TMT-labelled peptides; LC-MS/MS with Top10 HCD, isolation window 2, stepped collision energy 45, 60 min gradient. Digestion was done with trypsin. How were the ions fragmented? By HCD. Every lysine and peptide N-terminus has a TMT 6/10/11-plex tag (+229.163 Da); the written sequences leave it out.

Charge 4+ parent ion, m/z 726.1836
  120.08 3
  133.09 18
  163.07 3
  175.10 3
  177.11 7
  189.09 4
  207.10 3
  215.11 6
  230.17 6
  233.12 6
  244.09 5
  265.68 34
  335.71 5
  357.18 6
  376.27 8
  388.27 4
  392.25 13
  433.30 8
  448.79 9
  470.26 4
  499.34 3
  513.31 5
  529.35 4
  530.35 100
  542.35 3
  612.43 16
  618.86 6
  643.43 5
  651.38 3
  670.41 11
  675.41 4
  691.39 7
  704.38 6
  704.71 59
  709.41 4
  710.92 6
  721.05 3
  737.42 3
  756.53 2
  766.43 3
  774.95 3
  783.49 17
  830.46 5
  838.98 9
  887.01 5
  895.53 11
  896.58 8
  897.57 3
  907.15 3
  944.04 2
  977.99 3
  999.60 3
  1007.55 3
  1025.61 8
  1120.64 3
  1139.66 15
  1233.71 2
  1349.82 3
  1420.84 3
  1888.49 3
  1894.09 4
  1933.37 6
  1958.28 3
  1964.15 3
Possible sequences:
1. AIQQLIENPLAQQILGGELIPGK 90%
Modified residues: only the fixed ones
Precursor mass error: -1.8 ppm
Explained intensity: 47%
Cleavages seen: 14 of 22
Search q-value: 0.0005
Precursor neutral mass: 2900.705 Da
Fragment ions: 230.17 [tag ion], 244.09 [EN internal], 265.68 [y3^2], 357.18 [IEN internal], 376.27 [y1], 433.30 [y2], 513.31 [y3-17], 530.35 [y3], 542.35 [b3], 643.43 [y4], 651.38 [PLAQQI internal], 670.41 [b4], 756.53 [y5], 783.49 [b5], 896.58 [b6], 999.60 [y8], 1025.61 [b7], 1139.66 [b8], 1349.82 [b10], 1420.84 [b11]